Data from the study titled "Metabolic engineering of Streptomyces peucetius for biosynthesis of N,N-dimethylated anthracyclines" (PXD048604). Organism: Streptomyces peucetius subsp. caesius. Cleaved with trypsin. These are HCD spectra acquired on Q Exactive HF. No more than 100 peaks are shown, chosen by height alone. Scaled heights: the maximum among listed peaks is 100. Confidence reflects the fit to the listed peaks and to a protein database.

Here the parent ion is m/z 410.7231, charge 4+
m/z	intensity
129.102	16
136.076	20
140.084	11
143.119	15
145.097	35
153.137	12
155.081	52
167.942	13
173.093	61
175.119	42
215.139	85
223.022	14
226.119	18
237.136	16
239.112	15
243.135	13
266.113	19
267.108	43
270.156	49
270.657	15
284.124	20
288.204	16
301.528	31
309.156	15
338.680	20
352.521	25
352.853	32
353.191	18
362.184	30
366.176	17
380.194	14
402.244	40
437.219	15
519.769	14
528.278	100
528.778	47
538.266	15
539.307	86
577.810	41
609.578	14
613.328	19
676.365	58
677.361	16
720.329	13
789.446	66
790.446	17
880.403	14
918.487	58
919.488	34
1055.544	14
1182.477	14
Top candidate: LEATAVHELHHNLR
Reliability: 99%
Lower-ranked matches: none
Chemical formula: C71H114N24O21
Theoretical neutral mass: 1638.8590 Da
Explained intensity: 80%
Bonds covered: 11 of 13
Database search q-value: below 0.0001
Measured neutral mass: 1638.863 Da
Residues the ladder does not order: L1-E2, A3-T4
Fragment assignments: 145.097 = int(AT-CO); 155.081 = int(AT-H2O); 173.093 = int(AT); 175.119 = y1; 215.139 = a2; 237.136 = int(VH); 239.112 = int(HE-CO); 243.135 = b2; 267.108 = int(HE); 270.156 = y4^2; 270.657 = y4^2 iso1; 288.204 = y2; 338.680 = y5^2; 352.521 = y8^3; 352.853 = y8^3 iso1; 353.191 = y8^3 iso2; 362.184 = int(HEL-H2O); 366.176 = int(VHE); 380.194 = int(HEL); 402.244 = y3; 519.769 = y8-NH3^2; 528.278 = y8^2; 528.778 = y8^2 iso1; 539.307 = y4; 577.810 = y9^2; 613.328 = y10^2; 676.365 = y5; 789.446 = y6; 790.446 = y6 iso1; 918.487 = y7; 919.488 = y7 iso1; 1055.544 = y8